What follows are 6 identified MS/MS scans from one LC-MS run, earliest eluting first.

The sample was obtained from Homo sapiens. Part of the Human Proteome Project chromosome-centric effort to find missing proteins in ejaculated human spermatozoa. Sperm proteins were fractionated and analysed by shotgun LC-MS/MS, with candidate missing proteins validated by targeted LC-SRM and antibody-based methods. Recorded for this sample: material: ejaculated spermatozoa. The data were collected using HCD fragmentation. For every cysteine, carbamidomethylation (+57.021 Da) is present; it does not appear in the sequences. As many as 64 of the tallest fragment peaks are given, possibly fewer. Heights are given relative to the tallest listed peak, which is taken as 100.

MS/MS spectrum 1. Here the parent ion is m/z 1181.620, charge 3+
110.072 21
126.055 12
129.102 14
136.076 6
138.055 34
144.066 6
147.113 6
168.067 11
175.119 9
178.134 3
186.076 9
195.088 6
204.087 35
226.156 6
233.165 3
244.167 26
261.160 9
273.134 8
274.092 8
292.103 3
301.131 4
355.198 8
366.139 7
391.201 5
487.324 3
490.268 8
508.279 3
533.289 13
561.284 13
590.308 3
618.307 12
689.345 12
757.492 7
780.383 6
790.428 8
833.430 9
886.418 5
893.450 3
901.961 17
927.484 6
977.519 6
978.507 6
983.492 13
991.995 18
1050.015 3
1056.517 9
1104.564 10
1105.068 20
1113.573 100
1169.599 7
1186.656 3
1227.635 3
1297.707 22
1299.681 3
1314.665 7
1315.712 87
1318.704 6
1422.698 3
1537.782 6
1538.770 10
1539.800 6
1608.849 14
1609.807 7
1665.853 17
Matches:
1. ETIFFRGPRGRLFYHGPGNLGIRPDQTSEPK	90%
Elemental formula: C160H244N48O44; Protein's organism: Homo sapiens; Measured neutral mass: 3541.838 Da
Peak annotations: y1 147.11, y2 244.17, y5 561.28, y6 689.35, y11 1227.64, y15 1608.85, y16 1665.85, y16²⁺ 833.43, y17²⁺ 901.96, y18²⁺ 983.49, y20²⁺ 1113.57, y1-H2O 129.10, y2-H2O 226.16, y3-H2O 355.20, y17-NH3²⁺ 893.45, y20-H2O²⁺ 1104.56, y20-NH3²⁺ 1105.07, H immonium 110.07, Y immonium 136.08

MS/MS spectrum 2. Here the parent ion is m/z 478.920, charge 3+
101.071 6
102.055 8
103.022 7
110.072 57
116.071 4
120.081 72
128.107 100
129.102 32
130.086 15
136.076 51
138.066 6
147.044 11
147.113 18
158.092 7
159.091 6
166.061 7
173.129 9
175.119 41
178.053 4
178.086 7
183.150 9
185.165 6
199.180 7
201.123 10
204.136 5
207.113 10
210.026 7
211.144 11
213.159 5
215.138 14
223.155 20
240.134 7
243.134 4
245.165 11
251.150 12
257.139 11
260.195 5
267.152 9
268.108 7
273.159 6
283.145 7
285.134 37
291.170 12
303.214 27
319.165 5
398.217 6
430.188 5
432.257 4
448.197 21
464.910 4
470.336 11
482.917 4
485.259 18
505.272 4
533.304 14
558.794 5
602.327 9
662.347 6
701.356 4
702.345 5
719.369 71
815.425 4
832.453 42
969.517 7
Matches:
1. [Acetyl]-LYFHIGETEKR	99%
Elemental formula: C66H99N17O19; Protein's organism: Homo sapiens; Measured neutral mass: 1433.738 Da
Peak annotations: y1 175.12, y2 303.21, y3 432.26, y4 533.30, y4²⁺ 267.15, y5 662.35, y6 719.37, y7 832.45, y8 969.52, y8²⁺ 485.26, y9²⁺ 558.79, b2 319.17, y1-NH3 158.09, y6-H2O 701.36, y6-NH3 702.35, y7-NH3 815.43, a1 128.11, a2 291.17, int. HI-CO 223.16, int. HI 251.15, int. FH-CO 257.14, int. FH 285.13, int. FHI 398.22, int. YFH 448.20, E immonium 102.06, H immonium 110.07, F immonium 120.08, Y immonium 136.08

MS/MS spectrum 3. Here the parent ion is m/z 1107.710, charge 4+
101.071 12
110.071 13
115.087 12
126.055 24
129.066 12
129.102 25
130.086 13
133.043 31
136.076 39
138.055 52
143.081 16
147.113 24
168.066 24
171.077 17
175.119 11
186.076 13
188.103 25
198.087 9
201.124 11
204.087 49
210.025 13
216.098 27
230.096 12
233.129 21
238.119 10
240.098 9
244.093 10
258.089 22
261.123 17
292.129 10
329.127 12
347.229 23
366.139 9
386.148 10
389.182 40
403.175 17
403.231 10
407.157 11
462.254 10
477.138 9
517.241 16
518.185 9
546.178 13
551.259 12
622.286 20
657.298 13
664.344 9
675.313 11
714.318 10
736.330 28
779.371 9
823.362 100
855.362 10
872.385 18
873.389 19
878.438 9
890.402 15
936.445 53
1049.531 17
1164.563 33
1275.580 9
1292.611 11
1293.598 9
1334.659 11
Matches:
1. TPYQQGTPCAGCPDDCDKGLCTNSCQYQDLLSNCDSLK isolated at M+1	85%
Elemental formula: C177H276N52O69S6; Protein's organism: Homo sapiens; Measured neutral mass: 4426.811 Da (M+1 peak)
Peak annotations: y1 147.11, y3 347.23, y4 462.25, y5 622.29, y6 736.33, y7 823.36, y8 936.45, y9 1049.53, y10 1164.56, y11 1292.61, y14²⁺ 872.39, b6 675.31, y1-H2O 129.10, y1-NH3 130.09, y7-H2O²⁺ 403.18, y11-NH3 1275.58, b6-H2O 657.30, int. PCA 329.13, int. PCAG 386.15, int. PYQ 389.18, int. YQD 407.16, int. SNCD 477.14, int. PYQQ 517.24, int. PCAGC 546.18, Q immonium 101.07, C(cam) immonium 133.04, Y immonium 136.08

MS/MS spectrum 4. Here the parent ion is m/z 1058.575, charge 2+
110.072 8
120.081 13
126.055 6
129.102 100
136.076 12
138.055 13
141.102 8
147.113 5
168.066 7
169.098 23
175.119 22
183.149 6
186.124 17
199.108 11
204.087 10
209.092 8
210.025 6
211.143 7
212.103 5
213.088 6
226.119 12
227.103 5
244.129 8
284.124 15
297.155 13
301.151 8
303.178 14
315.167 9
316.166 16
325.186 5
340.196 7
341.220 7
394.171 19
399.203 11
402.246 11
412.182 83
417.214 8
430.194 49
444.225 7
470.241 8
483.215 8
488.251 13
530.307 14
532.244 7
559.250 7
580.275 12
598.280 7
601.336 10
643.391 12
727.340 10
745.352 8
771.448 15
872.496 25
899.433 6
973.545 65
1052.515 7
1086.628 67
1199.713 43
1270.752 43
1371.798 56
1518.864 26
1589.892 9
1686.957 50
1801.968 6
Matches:
1. EGKDPAFTALLTTQLQVQR	99%
Elemental formula: C93H154N26O30; Protein's organism: Homo sapiens; Measured neutral mass: 2115.135 Da
Peak annotations: y1 175.12, y2 303.18, y3 402.25, y4 530.31, y5 643.39, y6 771.45, y7 872.50, y8 973.55, y9 1086.63, y10 1199.71, y11 1270.75, y12 1371.80, y13 1518.86, y14 1589.89, y15 1686.96, y16 1801.97, b3 315.17, b4 430.19, b6 598.28, b7 745.35, b3-H2O 297.16, b4-H2O 412.18, b6-H2O 580.28, b7-H2O 727.34, b9-H2O 899.43, int. PA-CO 141.10, int. PA 169.10, int. GK 186.12, int. DP 213.09, int. KD 244.13, int. DPA 284.12, int. GKD 301.15, int. PAF 316.17, int. LQV 341.22, int. PAFT 417.21, int. PAFTA 488.25, int. PAFTAL 601.34, F immonium 120.08

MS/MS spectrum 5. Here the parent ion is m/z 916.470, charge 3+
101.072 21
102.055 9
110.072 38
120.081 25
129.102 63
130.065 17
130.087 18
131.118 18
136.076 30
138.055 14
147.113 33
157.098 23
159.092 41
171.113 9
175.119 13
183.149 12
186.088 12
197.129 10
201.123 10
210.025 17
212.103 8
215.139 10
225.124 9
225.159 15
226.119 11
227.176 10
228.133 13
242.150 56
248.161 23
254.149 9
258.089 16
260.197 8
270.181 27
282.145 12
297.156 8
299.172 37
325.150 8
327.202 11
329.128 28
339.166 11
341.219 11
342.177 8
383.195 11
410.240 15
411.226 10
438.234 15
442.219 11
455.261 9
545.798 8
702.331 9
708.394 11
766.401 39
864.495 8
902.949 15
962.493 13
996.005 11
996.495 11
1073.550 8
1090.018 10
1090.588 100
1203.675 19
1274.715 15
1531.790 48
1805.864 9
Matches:
1. GVLQGITSWGSEPCALPERPSLYTK isolated at M+1	90%
Elemental formula: C122H192N32O38S; Protein's organism: Homo sapiens; Measured neutral mass: 2746.388 Da (M+1 peak)
Peak annotations: y1 147.11, y2 248.16, y3 411.23, y6 708.39, y7 864.50, y9 1090.59, y9²⁺ 545.80, y10 1203.68, y11 1274.72, y13 1531.79, y13²⁺ 766.40, y16²⁺ 902.95, b2 157.10, b3 270.18, b5 455.26, y1-NH3 130.09, b5-NH3 438.23, a2 129.10, int. GI 171.11, int. QG 186.09, int. IT-H2O 197.13, int. SL 201.12, int. IT 215.14, int. LQ 242.15, int. PC 258.09, int. LQG 299.17, int. PCA 329.13, int. VLQ 341.22, Q immonium 101.07, E immonium 102.06, Y immonium 136.08, W immonium 159.09

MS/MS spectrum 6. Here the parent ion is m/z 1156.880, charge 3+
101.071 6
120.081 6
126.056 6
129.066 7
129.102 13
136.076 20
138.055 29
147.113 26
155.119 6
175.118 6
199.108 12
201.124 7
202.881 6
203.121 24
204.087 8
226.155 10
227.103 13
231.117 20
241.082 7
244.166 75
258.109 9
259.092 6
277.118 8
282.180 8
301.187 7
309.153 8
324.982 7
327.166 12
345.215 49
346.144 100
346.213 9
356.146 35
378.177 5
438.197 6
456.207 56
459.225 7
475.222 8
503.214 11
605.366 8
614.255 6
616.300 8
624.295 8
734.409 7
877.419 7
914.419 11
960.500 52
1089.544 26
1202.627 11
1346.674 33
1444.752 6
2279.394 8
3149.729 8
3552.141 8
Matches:
1. [Carbamyl]-MDLPTQEPALGTTCYASGWGSIEPEEFLTPK	90%
Elemental formula: C153H230N36O52S2; Protein's organism: Homo sapiens; Measured neutral mass: 3467.618 Da
Peak annotations: y1 147.11, y2 244.17, y3 345.22, y5 605.37, y6 734.41, y8 960.50, y9 1089.54, y10 1202.63, y12 1346.67, y1-H2O 129.10, y2-H2O 226.16, int. PAL 282.18, int. PTQ-H2O 309.15, int. PTQ 327.17, int. EPE 356.15, int. PTQE 456.21, int. PEEF 503.21, int. PEEFL 616.30, int. PTQEPA 624.30, Q immonium 101.07, F immonium 120.08, Y immonium 136.08